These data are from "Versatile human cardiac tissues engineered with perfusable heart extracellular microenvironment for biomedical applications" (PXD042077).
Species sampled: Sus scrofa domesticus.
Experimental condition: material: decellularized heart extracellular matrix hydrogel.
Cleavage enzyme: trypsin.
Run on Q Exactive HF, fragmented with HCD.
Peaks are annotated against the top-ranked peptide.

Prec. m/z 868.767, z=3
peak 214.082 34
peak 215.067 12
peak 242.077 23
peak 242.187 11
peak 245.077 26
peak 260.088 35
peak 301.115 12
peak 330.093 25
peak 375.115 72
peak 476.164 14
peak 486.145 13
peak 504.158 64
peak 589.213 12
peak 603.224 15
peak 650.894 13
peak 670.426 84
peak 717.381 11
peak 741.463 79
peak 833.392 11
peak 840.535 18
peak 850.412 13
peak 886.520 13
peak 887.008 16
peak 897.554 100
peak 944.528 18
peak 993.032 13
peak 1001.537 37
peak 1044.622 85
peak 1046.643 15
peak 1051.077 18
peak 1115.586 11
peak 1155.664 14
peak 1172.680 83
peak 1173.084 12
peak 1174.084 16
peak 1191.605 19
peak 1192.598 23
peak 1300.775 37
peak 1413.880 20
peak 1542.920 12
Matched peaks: 670.43: y6 | 741.46: y7 | 840.54: y8 | 897.55: y9 | 1044.62: y10 | 1172.68: y11 | 1300.78: y12 | 650.89: y12^2 | 1001.54: y19^2 | 1051.08: y20^2 | 1115.59: y21^2 | 260.09: b2 | 375.12: b3 | 504.16: b4 | 603.22: b5 | 1155.66: y11-17 | 993.03: y19-17^2 | 242.08: b2-18 | 486.15: b4-18 | 476.16: a4 | 242.19: int. LK | 245.08: int. DE
Possible peptides: {"[Carbamidomethyl]-SDDEVDDSAAELKQFGVAPLTIAR": 0.75}